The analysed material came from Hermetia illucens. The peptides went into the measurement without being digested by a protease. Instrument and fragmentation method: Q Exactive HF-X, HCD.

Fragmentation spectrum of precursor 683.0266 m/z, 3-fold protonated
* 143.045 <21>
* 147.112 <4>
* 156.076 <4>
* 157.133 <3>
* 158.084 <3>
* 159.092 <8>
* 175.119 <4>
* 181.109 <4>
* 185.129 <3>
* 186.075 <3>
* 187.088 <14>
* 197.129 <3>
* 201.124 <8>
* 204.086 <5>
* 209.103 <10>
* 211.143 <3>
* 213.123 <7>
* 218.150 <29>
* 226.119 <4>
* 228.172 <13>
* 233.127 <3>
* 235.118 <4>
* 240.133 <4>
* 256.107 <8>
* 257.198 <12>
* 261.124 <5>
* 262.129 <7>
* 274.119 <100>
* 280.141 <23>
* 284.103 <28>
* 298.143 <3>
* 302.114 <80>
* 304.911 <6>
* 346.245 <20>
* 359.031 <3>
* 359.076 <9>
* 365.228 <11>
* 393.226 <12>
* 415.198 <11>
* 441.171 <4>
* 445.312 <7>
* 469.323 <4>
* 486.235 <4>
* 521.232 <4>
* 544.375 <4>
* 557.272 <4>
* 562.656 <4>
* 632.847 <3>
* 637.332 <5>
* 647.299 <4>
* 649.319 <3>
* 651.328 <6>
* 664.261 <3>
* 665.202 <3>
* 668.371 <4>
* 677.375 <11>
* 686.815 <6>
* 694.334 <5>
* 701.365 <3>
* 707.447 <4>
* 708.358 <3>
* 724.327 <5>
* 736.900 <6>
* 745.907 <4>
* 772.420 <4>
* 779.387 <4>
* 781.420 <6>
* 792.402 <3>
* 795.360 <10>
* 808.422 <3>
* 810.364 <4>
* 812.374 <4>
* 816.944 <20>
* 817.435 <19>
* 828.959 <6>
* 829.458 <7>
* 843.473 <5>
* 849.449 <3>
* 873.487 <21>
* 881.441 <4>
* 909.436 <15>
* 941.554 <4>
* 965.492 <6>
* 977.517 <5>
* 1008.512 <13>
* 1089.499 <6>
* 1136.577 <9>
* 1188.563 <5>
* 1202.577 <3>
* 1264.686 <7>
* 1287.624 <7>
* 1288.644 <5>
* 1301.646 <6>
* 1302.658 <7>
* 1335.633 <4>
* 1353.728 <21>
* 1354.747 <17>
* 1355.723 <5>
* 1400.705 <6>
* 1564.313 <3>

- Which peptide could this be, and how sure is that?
  DWIAAHPYKEEYVVKKA (prob. 99%)

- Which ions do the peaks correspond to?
  157.133 internal IA-CO, 159.092 immonium W, 181.109 internal AH-CO, 185.129 internal IA, 201.124 y2-NH3, 209.103 internal AH, 218.150 y2, 228.172 internal VK, 233.127 internal PY-CO, 235.118 internal HP, 257.198 internal KK, 261.124 internal PY, 274.119 a2, 280.141 internal AAH, 284.103 b2-H2O, 302.114 b2, 346.245 y3, 393.226 internal IAAH, 415.198 b3, 445.312 y4, 486.235 b4, 544.375 y5, 557.272 b5, 668.371 y11-H2O 2+, 677.375 y11 2+, 694.334 b6, 707.447 y6, 736.900 y12-H2O 2+, 745.907 y12 2+, 772.420 y13-H2O 2+, 781.420 y13 2+, 808.422 y14-NH3 2+, 810.364 internal PYKEEY, 816.944 y14 2+, 873.487 y15 2+, 1353.728 y11

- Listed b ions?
  b2, b3, b4, b5 and b6.

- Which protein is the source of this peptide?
  Pupal cuticle protein (HERILL_LOCUS12885, A0A7R8V080), residues 112 to 128.

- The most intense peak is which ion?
  The peak at m/z 274.119 is a2: the first 2 residues (DW), charge 1+, minus CO.